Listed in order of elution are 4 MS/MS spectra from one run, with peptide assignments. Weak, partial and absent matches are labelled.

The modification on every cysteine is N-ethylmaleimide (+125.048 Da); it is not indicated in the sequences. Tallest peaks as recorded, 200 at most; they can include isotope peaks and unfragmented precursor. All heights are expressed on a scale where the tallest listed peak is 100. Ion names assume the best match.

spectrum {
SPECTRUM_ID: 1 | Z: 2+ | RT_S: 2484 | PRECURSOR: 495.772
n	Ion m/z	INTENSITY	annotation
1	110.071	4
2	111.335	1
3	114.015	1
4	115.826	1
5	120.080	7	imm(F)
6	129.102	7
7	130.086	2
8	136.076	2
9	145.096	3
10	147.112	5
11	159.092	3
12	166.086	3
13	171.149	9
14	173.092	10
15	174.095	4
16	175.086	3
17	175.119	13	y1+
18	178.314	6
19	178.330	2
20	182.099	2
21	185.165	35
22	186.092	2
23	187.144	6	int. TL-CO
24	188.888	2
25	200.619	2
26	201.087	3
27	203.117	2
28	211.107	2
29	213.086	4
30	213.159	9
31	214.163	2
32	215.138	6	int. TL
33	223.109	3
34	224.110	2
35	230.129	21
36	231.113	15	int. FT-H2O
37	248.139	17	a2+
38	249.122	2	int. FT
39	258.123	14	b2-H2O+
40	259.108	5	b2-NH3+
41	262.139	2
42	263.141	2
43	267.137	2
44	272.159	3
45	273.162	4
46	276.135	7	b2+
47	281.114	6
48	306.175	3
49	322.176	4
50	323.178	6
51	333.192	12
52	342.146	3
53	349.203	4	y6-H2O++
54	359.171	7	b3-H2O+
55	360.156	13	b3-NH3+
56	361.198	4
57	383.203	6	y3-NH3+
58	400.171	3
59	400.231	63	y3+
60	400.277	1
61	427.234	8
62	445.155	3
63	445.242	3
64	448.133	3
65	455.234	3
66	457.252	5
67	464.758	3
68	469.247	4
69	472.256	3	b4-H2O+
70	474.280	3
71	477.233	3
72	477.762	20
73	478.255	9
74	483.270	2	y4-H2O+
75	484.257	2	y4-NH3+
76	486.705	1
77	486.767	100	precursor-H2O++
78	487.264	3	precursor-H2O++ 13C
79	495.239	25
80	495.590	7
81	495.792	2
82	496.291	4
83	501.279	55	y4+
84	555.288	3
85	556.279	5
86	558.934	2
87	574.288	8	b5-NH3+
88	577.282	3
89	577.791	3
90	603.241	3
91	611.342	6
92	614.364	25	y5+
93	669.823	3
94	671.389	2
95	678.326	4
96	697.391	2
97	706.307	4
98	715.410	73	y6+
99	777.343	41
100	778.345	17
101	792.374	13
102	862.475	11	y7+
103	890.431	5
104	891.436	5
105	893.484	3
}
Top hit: QFTLTPQR
Posterior probability: 0.98
Bond coverage: 6 of 7

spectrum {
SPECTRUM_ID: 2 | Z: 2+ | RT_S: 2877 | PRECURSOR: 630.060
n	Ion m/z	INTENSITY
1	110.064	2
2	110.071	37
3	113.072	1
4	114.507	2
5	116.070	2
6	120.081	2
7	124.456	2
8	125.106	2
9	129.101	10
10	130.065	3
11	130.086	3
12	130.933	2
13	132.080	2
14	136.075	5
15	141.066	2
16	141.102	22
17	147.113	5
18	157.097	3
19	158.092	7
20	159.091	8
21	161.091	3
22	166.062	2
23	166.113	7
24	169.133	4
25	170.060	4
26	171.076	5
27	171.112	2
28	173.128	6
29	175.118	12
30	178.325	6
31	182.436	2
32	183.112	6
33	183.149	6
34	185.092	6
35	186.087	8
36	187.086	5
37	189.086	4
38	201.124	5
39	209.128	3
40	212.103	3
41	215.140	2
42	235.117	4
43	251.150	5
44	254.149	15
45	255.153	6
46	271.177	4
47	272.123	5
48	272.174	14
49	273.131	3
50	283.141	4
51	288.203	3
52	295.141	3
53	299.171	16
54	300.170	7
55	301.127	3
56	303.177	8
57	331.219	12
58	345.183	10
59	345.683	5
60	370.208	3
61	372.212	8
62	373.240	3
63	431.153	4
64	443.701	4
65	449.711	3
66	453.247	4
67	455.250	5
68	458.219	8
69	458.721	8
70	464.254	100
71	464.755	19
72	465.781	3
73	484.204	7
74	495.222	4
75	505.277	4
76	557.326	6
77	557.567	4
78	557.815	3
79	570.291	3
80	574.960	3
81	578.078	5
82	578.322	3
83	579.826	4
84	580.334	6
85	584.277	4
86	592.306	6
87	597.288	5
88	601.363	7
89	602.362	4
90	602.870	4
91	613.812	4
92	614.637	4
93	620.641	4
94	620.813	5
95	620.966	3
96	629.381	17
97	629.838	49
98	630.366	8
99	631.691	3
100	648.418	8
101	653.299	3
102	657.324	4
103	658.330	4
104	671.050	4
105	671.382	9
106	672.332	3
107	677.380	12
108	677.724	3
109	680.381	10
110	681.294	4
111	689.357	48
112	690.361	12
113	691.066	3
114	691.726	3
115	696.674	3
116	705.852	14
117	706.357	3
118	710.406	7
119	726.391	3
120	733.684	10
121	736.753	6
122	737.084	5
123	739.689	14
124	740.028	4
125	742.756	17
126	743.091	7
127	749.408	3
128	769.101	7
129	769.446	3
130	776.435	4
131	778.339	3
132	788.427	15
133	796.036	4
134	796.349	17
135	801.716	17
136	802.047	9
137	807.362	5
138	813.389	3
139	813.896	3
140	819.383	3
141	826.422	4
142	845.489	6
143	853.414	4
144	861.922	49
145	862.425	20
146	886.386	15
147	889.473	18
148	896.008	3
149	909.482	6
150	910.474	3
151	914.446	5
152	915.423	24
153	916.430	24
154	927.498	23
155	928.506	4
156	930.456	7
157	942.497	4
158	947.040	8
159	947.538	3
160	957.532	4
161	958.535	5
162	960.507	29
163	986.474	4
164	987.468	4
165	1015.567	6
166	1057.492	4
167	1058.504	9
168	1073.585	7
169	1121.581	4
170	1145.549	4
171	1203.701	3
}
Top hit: no confident match

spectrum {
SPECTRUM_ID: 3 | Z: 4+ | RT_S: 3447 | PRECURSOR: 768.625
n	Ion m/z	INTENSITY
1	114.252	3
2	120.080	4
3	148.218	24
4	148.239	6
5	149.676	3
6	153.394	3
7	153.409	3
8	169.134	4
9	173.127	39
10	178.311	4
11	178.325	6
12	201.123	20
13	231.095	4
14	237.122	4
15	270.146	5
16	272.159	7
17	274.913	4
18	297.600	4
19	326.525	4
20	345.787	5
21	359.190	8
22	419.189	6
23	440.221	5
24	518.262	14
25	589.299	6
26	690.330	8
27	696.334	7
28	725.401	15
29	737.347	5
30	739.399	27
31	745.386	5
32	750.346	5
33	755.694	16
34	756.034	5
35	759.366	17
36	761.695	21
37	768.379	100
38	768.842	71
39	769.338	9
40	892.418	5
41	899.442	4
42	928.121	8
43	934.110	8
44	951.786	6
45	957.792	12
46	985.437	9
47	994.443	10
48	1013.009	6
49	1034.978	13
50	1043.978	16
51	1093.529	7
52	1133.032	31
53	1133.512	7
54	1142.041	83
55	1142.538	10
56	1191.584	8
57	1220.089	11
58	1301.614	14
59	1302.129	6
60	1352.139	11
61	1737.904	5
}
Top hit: not identified

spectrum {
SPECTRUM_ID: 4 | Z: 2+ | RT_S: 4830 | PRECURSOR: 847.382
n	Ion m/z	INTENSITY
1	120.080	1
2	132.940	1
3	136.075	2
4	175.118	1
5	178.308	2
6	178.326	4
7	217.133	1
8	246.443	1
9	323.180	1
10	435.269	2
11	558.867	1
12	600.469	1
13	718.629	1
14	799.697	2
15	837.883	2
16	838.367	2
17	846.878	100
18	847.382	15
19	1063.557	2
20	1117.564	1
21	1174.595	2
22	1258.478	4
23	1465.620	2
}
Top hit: no peptide assigned

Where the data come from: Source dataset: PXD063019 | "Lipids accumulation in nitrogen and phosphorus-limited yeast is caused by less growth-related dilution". The study covers Yarrowia lipolytica and Rhodotorula toruloides. Conditions of this sample: strain: IFO0880; material: cells; method: label-free data-dependent acquisition, Orbitrap Fusion Lumos. Digestion enzyme: trypsin. These are HCD spectra.